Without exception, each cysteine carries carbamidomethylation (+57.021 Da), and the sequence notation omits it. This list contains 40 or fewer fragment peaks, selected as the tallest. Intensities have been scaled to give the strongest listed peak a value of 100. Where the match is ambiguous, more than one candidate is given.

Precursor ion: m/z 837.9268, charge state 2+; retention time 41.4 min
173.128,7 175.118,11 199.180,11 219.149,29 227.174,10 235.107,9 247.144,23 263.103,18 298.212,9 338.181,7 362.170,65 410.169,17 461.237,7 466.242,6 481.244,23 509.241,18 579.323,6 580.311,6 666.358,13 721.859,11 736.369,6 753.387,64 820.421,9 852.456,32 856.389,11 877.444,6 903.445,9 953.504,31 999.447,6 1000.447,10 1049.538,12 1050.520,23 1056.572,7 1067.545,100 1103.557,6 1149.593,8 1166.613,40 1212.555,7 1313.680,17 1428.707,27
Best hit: VFDFVNTVSSLQYR
Chance of being right: 99%
Mods: none; Monoisotopic mass: 1673.8413 Da; Precursor mass error: -1.4 ppm; Backbone bonds with an ion: 12 of 13; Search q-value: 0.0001; Observed mass: 1673.839 Da; Order taken from the database: V1-F2
Peaks accounted for: 175.118 = y1 | 219.149 = a2 | 235.107 = int(FD-CO) | 247.144 = b2 | 263.103 = int(FD) | 338.181 = y2 | 362.170 = b3 | 410.169 = int(FDF) | 466.242 = y3 | 481.244 = a4 | 509.241 = b4 | 579.323 = y4 | 666.358 = y5 | 753.387 = y6 | 852.456 = y7 | 953.504 = y8 | 1049.538 = y9-H2O | 1050.520 = y9-NH3 | 1067.545 = y9 | 1149.593 = y10-NH3 | 1166.613 = y10 | 1313.680 = y11 | 1428.707 = y12

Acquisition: The sample analysed here came from Nicotiana benthamiana. Recorded for this sample: material: leaf; treatment: biotin labelling; extract: streptavidin enrichment of biotinylated proteins. The proteins had been digested by trypsin. The fragmentation method was HCD, and the measurements were made on Q Exactive.